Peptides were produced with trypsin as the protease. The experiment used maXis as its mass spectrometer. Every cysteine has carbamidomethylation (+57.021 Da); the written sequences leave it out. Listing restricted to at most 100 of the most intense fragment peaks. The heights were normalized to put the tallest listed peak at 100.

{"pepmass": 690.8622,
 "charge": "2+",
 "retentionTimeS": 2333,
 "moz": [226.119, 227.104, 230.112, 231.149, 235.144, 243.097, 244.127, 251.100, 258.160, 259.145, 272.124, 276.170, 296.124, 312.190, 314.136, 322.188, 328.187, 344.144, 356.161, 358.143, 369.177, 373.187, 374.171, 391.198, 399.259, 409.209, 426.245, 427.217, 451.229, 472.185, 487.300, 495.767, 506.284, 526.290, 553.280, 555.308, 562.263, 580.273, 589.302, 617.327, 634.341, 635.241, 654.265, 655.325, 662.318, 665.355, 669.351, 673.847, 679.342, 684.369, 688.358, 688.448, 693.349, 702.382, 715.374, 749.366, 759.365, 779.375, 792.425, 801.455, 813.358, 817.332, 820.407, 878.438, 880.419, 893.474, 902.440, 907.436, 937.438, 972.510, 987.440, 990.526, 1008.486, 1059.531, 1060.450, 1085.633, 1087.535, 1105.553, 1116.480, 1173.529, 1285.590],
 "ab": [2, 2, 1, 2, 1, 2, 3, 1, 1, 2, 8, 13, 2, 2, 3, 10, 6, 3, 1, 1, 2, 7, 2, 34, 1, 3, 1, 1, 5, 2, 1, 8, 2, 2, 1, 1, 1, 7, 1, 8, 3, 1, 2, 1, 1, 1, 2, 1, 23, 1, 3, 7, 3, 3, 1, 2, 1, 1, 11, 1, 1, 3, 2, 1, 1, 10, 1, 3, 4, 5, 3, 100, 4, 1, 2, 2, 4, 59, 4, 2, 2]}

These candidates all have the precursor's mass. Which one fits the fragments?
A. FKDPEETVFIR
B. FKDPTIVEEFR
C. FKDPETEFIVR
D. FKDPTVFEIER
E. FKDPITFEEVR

Candidate B.

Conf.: confident, 99%
Peak assignments: int. KD = 244.127; b2-H2O = 258.160; b2-NH3 = 259.145; b2 = 276.170; int. DPT-H2O = 296.124; int. PTI = 312.190; int. DPT = 314.136; y2 = 322.188; b3-H2O = 373.187; b3-NH3 = 374.171; b3 = 391.198; int. DPTI = 427.217; y3 = 451.229; y8^2 = 495.767; y9^2 = 553.280; y4-H2O = 562.263; y4 = 580.273; b5 = 589.302; y10^2 = 617.327; y5-NH3 = 662.318; y5 = 679.342; b6-H2O = 684.369; b6 = 702.382; y6 = 792.425; b7 = 801.455; y7 = 893.474; y8-H2O = 972.510; y8 = 990.526; b9 = 1059.531; y9-H2O = 1087.535; y9 = 1105.553